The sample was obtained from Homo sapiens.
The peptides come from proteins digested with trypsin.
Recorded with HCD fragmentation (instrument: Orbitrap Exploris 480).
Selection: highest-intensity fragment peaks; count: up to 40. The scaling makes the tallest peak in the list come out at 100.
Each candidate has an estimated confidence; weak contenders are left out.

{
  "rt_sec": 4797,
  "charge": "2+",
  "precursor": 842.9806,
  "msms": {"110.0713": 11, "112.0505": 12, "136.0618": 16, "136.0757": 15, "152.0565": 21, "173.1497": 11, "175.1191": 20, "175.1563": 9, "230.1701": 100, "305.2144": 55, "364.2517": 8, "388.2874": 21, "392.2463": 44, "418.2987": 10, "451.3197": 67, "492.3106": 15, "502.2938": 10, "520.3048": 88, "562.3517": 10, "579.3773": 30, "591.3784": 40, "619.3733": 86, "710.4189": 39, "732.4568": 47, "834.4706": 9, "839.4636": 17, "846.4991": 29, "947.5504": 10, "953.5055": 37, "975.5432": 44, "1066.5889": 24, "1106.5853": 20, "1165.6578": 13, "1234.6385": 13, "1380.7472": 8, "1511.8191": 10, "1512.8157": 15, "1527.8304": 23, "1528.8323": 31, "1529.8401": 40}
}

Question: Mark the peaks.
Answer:
  451.3197 y1 +K(tmtpro)
  579.3773 y2 +Q
  710.4189 y3 +M
  839.4636 y4 +E
  953.5055 y5 +N
  1066.5889 y6 +I
  1165.6578 y7 +V
  392.2463 b1 +(tmtpro)-S
  520.3048 b2 +Q
  619.3733 b3 +V
  732.4568 b4 +I
  846.4991 b5 +N
  975.5432 b6 +E
  1106.5853 b7 +M
  1234.6385 b8 +Q
  562.3517 y2-NH3
  502.2938 b2-H2O
  364.2517 a1
  492.3106 a2
  591.3784 a3
  947.5504 a6
  834.4706 precursor-NH3++
  305.2144 whole tag

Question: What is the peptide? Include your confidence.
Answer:
1. (tmtpro)-SQVINEMQK(tmtpro): 0.99

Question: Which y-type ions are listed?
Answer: y1, y2, y3, y4, y5, y6 and y7.